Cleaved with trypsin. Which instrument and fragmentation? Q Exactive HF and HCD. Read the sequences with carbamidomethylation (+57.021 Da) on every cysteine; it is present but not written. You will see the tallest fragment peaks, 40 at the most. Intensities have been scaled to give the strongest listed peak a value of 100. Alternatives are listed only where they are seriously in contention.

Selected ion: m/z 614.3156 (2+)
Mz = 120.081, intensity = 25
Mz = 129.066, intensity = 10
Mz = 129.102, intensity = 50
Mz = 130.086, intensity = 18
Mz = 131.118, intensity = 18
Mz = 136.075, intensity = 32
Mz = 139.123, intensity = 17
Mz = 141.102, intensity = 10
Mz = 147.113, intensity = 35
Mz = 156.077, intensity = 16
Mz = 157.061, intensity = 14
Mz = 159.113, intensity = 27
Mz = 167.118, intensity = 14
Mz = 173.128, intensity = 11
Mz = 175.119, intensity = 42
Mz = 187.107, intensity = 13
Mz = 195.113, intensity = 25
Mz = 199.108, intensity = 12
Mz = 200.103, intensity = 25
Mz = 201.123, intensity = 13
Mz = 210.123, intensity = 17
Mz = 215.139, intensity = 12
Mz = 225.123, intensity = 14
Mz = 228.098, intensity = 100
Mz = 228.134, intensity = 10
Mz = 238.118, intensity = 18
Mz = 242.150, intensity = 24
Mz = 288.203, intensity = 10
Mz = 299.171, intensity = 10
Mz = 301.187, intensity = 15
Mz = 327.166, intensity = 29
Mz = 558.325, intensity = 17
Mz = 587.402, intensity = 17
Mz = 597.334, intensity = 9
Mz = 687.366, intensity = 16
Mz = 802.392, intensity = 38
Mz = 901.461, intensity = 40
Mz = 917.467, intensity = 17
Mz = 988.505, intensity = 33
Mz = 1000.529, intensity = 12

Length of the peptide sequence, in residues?
The peptide has 13 residues.

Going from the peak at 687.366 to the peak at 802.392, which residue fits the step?
Subtraction gives 115.026, which matches the residue mass of aspartate (D) (115.027).

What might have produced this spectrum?
[Acetyl]-GGAVVDEGPTGVK, confident

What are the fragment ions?
147.113,y1
558.325,y6
687.366,y7
802.392,y8
901.461,y9
1000.529,y10
157.061,b2
228.098,b3
327.166,b4
129.102,y1-H2O
130.086,y1-NH3
129.066,a2
200.103,a3
299.171,a4
199.108,internal PT
228.134,internal GAV

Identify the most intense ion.
m/z 228.098 is identified as b3, representing the first 3 residues (GGA), charge 1+.

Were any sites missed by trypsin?
No missed cleavages.